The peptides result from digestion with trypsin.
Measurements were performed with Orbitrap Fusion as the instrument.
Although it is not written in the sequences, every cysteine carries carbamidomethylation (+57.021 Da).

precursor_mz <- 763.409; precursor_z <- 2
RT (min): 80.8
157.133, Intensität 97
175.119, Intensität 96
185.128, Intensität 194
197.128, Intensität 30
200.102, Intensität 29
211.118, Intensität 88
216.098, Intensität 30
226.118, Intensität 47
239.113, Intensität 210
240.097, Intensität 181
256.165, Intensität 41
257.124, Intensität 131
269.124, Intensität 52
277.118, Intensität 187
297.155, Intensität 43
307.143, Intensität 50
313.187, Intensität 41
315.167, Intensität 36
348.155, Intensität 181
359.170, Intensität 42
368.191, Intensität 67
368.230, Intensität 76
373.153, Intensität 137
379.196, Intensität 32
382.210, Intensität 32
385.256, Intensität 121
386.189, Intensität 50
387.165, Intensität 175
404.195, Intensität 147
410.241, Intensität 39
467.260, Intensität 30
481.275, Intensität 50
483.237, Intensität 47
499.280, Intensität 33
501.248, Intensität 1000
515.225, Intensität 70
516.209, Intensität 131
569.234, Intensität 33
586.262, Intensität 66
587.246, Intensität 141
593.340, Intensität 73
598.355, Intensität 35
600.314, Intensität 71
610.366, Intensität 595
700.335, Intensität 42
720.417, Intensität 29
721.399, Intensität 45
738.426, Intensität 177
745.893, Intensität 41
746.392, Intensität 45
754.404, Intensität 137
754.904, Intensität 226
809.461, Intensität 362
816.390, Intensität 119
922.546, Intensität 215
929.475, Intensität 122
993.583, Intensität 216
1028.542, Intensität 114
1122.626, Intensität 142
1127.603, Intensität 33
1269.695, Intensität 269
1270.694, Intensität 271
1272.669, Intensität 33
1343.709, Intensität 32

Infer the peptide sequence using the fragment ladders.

The uncharged mass of the precursor at m/z 763.409 (2+) is 1524.803 Da.

From the C-terminus, the y series, with water plus one proton (19.018) as its origin:
y1 175.119: +156.101 = R
y3 385.256: +210.137 = a gap that could be L/I + P
y ion 610.366: +225.110 = a gap that could be P + Q
y ion 738.426: +128.060 = Q
y ion 809.461: +71.035 = A
y ion 922.546: +113.085 = L/I
y ion 993.583: +71.037 = A
y ion 1122.626: +129.043 = E
y ion 1269.695: +147.069 = F
Subtracting the last y ion from MH+: 256.12 = tentatively Q + Q

b series | from N-terminus | start H+ (1.007):
b2 257.124: +256.117 = tentatively Q + Q
b3 404.195: +147.071 = F

From these steps alone: [256.117]FEALAQ[225.110][210.137]R. Each L may be isoleucine.

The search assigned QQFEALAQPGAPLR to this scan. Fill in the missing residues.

256.117 = QQ (calculated 256.117)
225.110 = PGA (calculated 225.111)
210.137 = PL (calculated 210.137)
Whole peptide: calculated 1524.805 Da, measured 1524.803.

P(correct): 0.99
Annotation: y6 at 610.366 | y8 at 809.461 | y12 M+1 at 1270.694 | y12 at 1269.695 | precursor-H2O(2+) M+1 at 754.904 | y10 at 993.583 | y9 at 922.546 | b2-H2O at 239.113 | internal AL at 185.128 | internal FE at 277.118 | b2-NH3 at 240.097 | internal FEA at 348.155 | y7 at 738.426 | b3-NH3 at 387.165 | b3 at 404.195 | y11 at 1122.626 | b5-NH3 at 587.246 | precursor-H2O(2+) at 754.404 | b2 at 257.124 | b4-NH3 at 516.209 | y3 at 385.256 | internal AL-CO at 157.133 | y1 at 175.119 | y3-NH3 at 368.230 | y6-NH3 at 593.340 | b4-H2O at 515.225 | b5-H2O at 586.262 | internal QP at 226.118 | y7-NH3 at 721.399 | internal AQP at 297.155 | b6-NH3 at 700.335 | internal LAQ at 313.187 | internal ALA at 256.165 | internal LAQP at 410.241 | internal AQ at 200.102